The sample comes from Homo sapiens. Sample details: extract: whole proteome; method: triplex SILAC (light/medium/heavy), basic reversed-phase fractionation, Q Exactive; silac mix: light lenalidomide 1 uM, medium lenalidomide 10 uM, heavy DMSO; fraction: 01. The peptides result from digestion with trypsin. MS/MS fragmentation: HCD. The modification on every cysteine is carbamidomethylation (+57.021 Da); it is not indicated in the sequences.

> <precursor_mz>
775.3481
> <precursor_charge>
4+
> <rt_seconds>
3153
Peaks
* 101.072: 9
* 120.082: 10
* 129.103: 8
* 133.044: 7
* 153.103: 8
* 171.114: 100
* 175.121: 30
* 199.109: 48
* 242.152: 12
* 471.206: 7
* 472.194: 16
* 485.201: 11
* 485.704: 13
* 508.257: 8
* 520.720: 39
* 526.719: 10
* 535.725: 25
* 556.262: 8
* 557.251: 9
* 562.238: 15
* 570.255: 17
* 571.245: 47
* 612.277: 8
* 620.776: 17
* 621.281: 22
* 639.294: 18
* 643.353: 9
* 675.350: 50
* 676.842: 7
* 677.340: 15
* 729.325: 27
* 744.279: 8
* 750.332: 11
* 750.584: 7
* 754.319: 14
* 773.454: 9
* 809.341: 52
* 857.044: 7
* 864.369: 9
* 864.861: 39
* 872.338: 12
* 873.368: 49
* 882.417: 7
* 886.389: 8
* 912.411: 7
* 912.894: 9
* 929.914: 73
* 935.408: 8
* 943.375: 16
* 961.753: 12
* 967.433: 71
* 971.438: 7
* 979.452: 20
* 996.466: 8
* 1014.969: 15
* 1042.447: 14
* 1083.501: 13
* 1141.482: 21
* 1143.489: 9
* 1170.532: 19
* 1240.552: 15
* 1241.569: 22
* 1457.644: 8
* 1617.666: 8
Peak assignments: 101.072 [immonium Q], 120.082 [immonium F], 133.044 [immonium C(cam)], 171.114 [a2+], 175.121 [y1+], 199.109 [b2+], 242.152 [internal-LQ], 508.257 [y4+], 526.719 [b9-H2O++], 535.725 [b9++], 562.238 [b10-H2O++], 571.245 [b10++], 612.277 [y11-H2O++], 620.776 [b11++], 621.281 [y11++], 639.294 [y5+], 729.325 [y13++], 744.279 [internal-PFSHCD], 754.319 [y6+], 809.341 [y14++], 857.044 [y22+++], 864.369 [b23+++], 864.861 [y15-NH3++], 873.368 [y15++], 882.417 [y7+], 929.914 [y16++], 967.433 [y25+++], 979.452 [y17++], 996.466 [y8+], 1014.969 [y18++], 1083.501 [y9+], 1141.482 [b10+], 1170.532 [y10+], 1240.552 [b11+], 1241.569 [y11+], 1457.644 [y13+], 1617.666 [y14+]
Interpretation: TPPFSHCDQAVLQCSEASSNKDMFADR (99%)
Molecular formula: C128H196N38O46S3
Theoretical neutral mass: 3097.3328 Da
Explained intensity: 72%
Bond coverage: 17 of 26
Protein: A-kinase anchor protein 11 (AKAP11, Q9UKA4)
Protein positions: 915-941
Taxon: Homo sapiens
Neutral mass: 3097.363 Da